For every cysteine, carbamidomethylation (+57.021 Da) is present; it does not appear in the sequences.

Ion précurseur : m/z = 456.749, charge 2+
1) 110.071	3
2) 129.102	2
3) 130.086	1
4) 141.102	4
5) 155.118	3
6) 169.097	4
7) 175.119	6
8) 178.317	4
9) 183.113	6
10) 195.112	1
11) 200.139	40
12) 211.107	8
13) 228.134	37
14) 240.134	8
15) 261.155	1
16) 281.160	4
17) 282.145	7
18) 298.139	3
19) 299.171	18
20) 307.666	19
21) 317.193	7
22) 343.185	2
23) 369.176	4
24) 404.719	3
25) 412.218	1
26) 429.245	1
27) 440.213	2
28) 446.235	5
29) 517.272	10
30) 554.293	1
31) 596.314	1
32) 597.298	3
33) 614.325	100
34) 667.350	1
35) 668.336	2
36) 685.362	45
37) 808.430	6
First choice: NLAPAEAAR
Match probability: 99%
Competing matches: n/a
Modified residues: none
Share of listed intensity explained: 90%
Bond coverage: 6 of 8
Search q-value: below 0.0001
Neutral mass: 911.483 Da
Peak labels: int(AP-CO) = 141.102, int(AP) = 169.097, y(1) = 175.119, a(2) = 200.139, b(2)-NH3 = 211.107, b(2) = 228.134, int(APA) = 240.134, b(3)-H2O = 281.160, b(3)-NH3 = 282.145, int(PAE) = 298.139, b(3) = 299.171, y(6) 2+ = 307.666, y(3) = 317.193, y(7) 2+ = 343.185, int(APAE) = 369.176, int(PAEAA) = 440.213, y(4) = 446.235, y(5) = 517.272, y(6)-NH3 = 597.298, y(6) = 614.325, y(7)-NH3 = 668.336, y(7) = 685.362

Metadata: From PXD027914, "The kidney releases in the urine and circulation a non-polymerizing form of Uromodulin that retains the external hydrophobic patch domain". Experimental condition: organism: Homo sapiens; method: Orbitrap Fusion Lumos, trypsin digest, EThcD. Protease: trypsin. Fragmented by HCD.